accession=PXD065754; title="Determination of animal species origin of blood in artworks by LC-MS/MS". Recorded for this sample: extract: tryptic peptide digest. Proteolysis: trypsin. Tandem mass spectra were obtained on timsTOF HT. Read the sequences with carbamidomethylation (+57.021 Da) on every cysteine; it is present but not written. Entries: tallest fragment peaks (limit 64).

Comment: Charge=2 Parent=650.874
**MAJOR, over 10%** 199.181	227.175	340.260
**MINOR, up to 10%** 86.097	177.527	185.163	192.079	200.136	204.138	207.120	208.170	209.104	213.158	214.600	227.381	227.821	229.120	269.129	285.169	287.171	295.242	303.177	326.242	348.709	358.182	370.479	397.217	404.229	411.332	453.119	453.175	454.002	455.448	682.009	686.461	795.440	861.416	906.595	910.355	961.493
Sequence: no peptide assigned